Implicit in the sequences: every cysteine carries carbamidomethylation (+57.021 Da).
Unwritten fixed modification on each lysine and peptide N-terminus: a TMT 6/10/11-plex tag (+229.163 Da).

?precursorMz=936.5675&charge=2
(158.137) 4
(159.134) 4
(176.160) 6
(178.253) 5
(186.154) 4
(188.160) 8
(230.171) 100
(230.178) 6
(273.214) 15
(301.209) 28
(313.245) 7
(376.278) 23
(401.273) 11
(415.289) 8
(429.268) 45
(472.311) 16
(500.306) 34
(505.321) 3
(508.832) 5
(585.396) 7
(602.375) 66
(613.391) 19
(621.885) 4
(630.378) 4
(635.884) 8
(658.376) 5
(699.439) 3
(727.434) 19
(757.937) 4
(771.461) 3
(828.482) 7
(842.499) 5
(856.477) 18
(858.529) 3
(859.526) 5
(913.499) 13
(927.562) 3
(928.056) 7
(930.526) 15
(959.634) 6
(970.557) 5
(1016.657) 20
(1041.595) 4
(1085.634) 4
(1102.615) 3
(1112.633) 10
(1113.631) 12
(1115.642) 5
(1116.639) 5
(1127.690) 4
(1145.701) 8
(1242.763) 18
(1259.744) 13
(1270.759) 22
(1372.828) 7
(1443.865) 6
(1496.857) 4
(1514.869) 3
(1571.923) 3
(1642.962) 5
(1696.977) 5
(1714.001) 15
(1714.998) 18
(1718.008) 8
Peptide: AQALNEGKPEK
Chance of being right: 99%
PTMs: only the fixed ones | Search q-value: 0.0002 | Protein's organism: Desulfitobacterium hafniense | Observed mass: 1871.120 Da | Stretches of unproven order: none
Explained peaks:
(158.137) 4 ?
(159.134) 4 ?
(176.160) 6 ?
(178.253) 5 ?
(186.154) 4 ?
(188.160) 8 ?
(230.171) 100 cleaved tag
(230.178) 6 ?
(273.214) 15 a1
(301.209) 28 b1
(313.245) 7 ?
(376.278) 23 y1
(401.273) 11 a2
(415.289) 8 internal GK
(429.268) 45 b2
(472.311) 16 a3
(500.306) 34 b3
(505.321) 3 y2
(508.832) 5 y5(2+)
(585.396) 7 a4
(602.375) 66 y3
(613.391) 19 b4
(621.885) 4 ?
(630.378) 4 y7(2+)
(635.884) 8 b8(2+)
(658.376) 5 internal NEGK
(699.439) 3 a5
(727.434) 19 b5
(757.937) 4 ?
(771.461) 3 ?
(828.482) 7 a6
(842.499) 5 ?
(856.477) 18 b6
(858.529) 3 ?
(859.526) 5 ?
(913.499) 13 b7
(927.562) 3 p-H2O(2+)
(928.056) 7 p-NH3(2+)
(930.526) 15 ?
(959.634) 6 y4
(970.557) 5 ?
(1016.657) 20 y5
(1041.595) 4 ?
(1085.634) 4 ?
(1102.615) 3 ?
(1112.633) 10 ?
(1113.631) 12 ?
(1115.642) 5 ?
(1116.639) 5 ?
(1127.690) 4 y6-H2O
(1145.701) 8 y6
(1242.763) 18 a8
(1259.744) 13 y7
(1270.759) 22 b8
(1372.828) 7 y8
(1443.865) 6 y9
(1496.857) 4 b10
(1514.869) 3 ?
(1571.923) 3 y10
(1642.962) 5 ?
(1696.977) 5 ?
(1714.001) 15 ?
(1714.998) 18 ?
(1718.008) 8 ?

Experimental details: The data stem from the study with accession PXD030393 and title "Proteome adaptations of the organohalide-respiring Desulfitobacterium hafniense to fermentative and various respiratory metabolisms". The sample was prepared from Desulfitobacterium hafniense DCB-2. Sample conditions: strain: DCB-2; material: cells; extract: OFF-Gel peptide fraction; fraction: 07. The peptides come from proteins digested with trypsin. Measured on Orbitrap Fusion Lumos (HCD).